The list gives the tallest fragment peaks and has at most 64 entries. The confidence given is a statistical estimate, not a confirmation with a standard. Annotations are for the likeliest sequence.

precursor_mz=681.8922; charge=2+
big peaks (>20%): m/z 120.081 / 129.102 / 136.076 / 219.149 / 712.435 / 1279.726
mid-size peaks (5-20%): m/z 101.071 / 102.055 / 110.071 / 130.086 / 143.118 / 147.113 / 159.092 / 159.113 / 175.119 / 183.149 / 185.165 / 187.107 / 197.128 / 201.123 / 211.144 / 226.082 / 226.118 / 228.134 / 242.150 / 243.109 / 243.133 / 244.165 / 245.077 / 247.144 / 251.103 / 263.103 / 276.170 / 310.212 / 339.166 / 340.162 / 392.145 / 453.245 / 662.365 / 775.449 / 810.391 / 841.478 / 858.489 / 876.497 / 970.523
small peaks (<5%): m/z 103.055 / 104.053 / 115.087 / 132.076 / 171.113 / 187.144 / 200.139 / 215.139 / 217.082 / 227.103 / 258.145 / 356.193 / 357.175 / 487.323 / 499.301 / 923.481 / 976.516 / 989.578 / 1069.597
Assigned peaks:
499.301 → b4
662.365 → b5
775.449 → b6
876.497 → b7
989.578 → b8
242.150 → y2-H2O
243.133 → y2-NH3
356.193 → y3-H2O
357.175 → y3-NH3
858.489 → b7-H2O
101.071 → Q immonium
136.076 → Y immonium
159.092 → W immonium
Proposed peptides:
1. KLWAYLTINQL (0.85)
Theoretical neutral mass: 1361.7707 Da | Source protein: Inter-alpha-trypsin inhibitor heavy chain H2 (ITIH2, P19823) | Protein positions: 582-592 | Protein's organism: Homo sapiens

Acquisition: Species in the dataset: Homo sapiens and Mycobacterium tuberculosis H37Rv. Sample conditions: material: exhaled breath condensate; extract: total protein, trypsin digest. Digestion: trypsin. Mass spectrometer used: Q Exactive HF-X.